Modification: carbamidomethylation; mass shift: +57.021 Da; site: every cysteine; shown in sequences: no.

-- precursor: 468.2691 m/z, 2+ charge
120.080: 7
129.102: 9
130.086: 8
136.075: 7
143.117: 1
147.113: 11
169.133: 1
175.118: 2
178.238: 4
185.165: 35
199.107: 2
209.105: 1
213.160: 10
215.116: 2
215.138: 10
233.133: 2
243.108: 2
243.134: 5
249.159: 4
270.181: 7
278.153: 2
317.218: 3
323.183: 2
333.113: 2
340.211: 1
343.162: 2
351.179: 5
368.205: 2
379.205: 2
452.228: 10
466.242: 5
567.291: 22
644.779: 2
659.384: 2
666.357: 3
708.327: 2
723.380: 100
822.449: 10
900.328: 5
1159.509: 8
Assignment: LVGVTSFGR (about even) / IVGVTSFGR (about even)
The I/L forms fit the peaks equally well.
Neutral mass: 934.524 Da
Explained peaks (best match):
175.118 y1 +R
379.205 y3 +FG
466.242 y4 +S
567.291 y5 +T
666.357 y6 +V
723.380 y7 +G
822.449 y8 +V
213.160 b2 +LV
270.181 b3 +G
215.116 y2-NH3
185.165 a2
120.080 immonium F

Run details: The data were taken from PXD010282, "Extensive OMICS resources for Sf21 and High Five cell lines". Species in the dataset: Spodoptera frugiperda and Trichoplusia ni. Sample details: strain: High Five; material: cells; extract: tryptic peptides, high pH reversed-phase prefractionated; method: MaxQuant Andromeda peak list, HCD FTMS. Digestion: trypsin. Multiply charged fragments may be listed at their singly charged m/z, since the data were charge-deconvoluted.